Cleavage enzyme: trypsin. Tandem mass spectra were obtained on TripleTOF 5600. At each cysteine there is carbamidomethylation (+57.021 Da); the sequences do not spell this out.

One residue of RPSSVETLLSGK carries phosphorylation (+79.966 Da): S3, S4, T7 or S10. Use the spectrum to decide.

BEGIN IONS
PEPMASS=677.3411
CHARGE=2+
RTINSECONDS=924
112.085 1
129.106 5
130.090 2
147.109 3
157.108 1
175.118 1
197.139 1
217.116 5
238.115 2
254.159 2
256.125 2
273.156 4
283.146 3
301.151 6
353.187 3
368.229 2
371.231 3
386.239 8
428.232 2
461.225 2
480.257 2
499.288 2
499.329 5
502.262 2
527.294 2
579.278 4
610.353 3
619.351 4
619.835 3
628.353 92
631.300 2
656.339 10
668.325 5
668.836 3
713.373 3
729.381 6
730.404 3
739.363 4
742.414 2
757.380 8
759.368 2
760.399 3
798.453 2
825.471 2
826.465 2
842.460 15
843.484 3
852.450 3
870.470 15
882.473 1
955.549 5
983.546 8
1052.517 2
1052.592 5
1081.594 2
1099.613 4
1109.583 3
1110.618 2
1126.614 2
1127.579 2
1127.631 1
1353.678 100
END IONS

The site that agrees with b7 at 757.380, b8 at 870.470 and b9 at 983.546 is S10 and not T7. With the modification on S10 there is a fit to b6 at 656.339, b8 at 870.470 and b9 at 983.546; with it on S4 there is not. Fits S10, not S3: b6 at 656.339, b8 at 870.470 and b9 at 983.546. Position of the modification: S10. Written out: RPSSVETLLS[Phospho]GK.

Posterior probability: 0.99
Matched peaks: 254.159: b2; 273.156: y3-H3PO4; 386.239: y4-H3PO4; 428.232: b4; 499.329: y5-H3PO4; 527.294: b5; 628.353: p-H3PO4^2+; 656.339: b6; 668.325: p-H2O^2+; 668.836: p-NH3^2+; 739.363: b7-H2O; 757.380: b7; 852.450: b8-H2O; 870.470: b8; 983.546: b9; 1052.592: b10-H3PO4; 1099.613: y11-H3PO4; 1109.583: b11-H3PO4; 1353.678: p